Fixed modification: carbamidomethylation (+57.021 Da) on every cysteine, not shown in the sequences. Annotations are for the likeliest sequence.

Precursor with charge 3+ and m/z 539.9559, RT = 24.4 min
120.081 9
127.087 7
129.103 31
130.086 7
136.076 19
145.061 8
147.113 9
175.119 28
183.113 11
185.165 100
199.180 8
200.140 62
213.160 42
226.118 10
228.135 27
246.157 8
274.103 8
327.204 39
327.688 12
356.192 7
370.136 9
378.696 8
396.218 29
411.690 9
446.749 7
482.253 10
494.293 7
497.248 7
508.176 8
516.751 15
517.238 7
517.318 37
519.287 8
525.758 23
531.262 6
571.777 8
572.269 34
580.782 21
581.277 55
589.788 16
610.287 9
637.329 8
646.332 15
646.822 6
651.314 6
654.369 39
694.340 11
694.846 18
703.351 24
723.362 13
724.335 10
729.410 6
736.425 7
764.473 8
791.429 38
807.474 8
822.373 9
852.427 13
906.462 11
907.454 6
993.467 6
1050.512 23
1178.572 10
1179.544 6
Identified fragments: 185.165 = a2 | 200.140 = internal IN-CO | 581.277 = y11-NH3++ | 213.160 = b2 | 327.204 = b3 | 654.369 = y6 | 791.429 = y7 | 396.218 = y7++ | 175.119 = y1 | 228.135 = internal IN | 703.351 = y13++ | 525.758 = y10++ | 1050.512 = y10 | 580.782 = y11-H2O++ | 694.846 = y13-H2O++ M+1 | 589.788 = y11++ | 516.751 = y10-H2O++ | 646.332 = y12++ | 327.688 = y6++ | 906.462 = y8 | 694.340 = y13-H2O++ | 1178.572 = y11 | 145.061 = internal GS | 246.157 = y2 | 497.248 = y9++ | 356.192 = internal NIQ
Shortlist:
* VINIQGSDHHGTIAR | very high, 99%
Bonds covered: 10 of 14; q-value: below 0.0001; Observed mass: 1616.846 Da

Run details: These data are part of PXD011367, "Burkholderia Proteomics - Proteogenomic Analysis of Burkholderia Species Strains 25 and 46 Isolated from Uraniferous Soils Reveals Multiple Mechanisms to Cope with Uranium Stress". The sample derives from Burkholderia sp. H5.7(2011). Sample details: strain: SRS-46; genome: SAMN08567954; material: cells; treatment: untreated (no uranium); dose: 0 µM uranium; time: 1 day; medium: 4 M medium with 0.04% yeast extract. The protease used was trypsin. Instrument for these spectra: Q Exactive.